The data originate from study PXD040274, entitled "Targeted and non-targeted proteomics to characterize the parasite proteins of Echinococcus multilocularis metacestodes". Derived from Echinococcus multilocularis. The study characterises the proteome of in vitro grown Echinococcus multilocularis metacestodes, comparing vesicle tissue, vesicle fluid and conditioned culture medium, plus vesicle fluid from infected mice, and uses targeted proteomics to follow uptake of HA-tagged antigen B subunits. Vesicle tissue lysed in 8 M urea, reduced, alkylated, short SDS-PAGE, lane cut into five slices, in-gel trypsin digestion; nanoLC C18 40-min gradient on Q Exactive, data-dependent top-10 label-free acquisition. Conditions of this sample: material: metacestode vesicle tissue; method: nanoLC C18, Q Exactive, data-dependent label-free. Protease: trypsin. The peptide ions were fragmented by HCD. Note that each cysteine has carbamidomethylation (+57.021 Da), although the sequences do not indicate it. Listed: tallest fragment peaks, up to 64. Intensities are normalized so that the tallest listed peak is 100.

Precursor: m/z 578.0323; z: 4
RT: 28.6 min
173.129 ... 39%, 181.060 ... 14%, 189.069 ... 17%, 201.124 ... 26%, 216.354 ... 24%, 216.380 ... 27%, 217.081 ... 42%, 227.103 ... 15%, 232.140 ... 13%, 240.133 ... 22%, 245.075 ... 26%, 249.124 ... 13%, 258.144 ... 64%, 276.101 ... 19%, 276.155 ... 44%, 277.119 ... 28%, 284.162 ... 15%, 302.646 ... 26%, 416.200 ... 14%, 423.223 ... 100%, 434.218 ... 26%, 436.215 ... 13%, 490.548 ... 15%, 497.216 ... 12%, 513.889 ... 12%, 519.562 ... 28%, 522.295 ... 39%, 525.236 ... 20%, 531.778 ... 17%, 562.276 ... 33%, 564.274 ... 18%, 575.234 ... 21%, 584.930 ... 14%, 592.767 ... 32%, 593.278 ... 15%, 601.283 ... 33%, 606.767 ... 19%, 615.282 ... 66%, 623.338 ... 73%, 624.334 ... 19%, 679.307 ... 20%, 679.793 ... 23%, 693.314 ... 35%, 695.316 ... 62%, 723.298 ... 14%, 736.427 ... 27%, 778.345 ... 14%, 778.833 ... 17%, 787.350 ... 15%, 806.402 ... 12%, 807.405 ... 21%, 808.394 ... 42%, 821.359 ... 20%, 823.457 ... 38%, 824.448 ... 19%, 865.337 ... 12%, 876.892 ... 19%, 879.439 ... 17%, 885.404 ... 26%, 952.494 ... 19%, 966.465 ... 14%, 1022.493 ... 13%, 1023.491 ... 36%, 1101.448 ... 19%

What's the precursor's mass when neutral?
It comes to 2308.100 Da, via (m/z − 1.00728) × 4.

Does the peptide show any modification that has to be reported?
Nope.

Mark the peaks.
y2 +EK: 276.155
y3 +F: 423.223
y4 +V: 522.295
y5 +T: 623.338
y6 +L: 736.427
y7 +S: 823.457
y8 +E: 952.494
b5: 575.234
b8^2 +FDR: 497.216
b10^2 +VH: 615.282
b11^2 +Q: 679.307
b13^2 +ES: 787.350
b13^3: 525.236
y2-H2O: 258.144
y9-H2O^2: 531.778
b2-NH3: 227.103
b10-NH3^2: 606.767
b13-H2O^2: 778.345
b13-NH3^2: 778.833
b15-H2O^2: 885.404

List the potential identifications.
{"KDESDFDRVHQESLTVFEK": "99%"}

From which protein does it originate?
Endophilin B1 (EmuJ_000550800, A0A068Y7A4), residues 198 to 216.